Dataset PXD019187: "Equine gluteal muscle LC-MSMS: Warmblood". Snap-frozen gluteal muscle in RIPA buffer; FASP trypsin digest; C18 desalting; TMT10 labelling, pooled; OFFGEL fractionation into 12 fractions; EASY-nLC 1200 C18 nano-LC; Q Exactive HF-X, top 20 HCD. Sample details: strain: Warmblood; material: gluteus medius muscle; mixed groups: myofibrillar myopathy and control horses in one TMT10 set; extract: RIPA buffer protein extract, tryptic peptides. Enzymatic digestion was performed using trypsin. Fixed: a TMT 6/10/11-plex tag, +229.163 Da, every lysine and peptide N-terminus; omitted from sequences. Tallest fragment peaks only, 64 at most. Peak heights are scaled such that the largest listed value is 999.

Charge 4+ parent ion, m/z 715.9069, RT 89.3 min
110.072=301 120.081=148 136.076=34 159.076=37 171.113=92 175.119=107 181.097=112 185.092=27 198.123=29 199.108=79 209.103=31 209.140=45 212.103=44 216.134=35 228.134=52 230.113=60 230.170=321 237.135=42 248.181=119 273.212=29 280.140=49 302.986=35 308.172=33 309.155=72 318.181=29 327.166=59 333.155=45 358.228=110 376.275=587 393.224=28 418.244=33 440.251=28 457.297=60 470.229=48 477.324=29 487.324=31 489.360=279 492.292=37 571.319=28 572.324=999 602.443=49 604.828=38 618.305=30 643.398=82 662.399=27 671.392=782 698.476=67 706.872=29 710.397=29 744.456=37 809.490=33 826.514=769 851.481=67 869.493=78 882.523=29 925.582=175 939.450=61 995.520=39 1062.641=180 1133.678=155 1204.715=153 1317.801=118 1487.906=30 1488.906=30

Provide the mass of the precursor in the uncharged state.
The calculation (m/z − 1.00728) × 4 returns 2859.598 Da.

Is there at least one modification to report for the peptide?
None to report.

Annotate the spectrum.
y1	175.119
y7	826.514
y8	925.582
y9	1062.641
y10	1133.678
y11	1204.715
y12	1317.801
y14	1487.906
y14++	744.456
b1	358.228
b2	457.297
b3	572.324
b4	671.392
b6	869.493
y7-NH3	809.490
b6-H2O	851.481
a4	643.398
internal TG	159.076
internal GI	171.113
internal PT-H2O	181.097
internal PT	199.108
internal AH	209.103
internal HV-CO	209.140
internal TQ-H2O	212.103
internal QV	228.134
internal TQ	230.113
internal HV	237.135
internal AAH	280.140
internal AHV	308.172
internal PTQ-H2O	309.155
internal FGI	318.181
internal PTQ	327.166
internal GAFG	333.155
internal LAAH	393.224
internal PTLQ	440.251
imm(H)	110.072
imm(F)	120.081
whole tag	230.170
y14 M+1	1488.906

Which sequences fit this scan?
QVDVPTQTGAFGILAAHVPTLQVLR
Estimated confidence: very strong

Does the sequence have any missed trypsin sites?
There are none.

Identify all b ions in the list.
b1, b2, b3, b4 and b6.

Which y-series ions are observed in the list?
y1, y7, y8, y9, y10, y11, y12 and y14.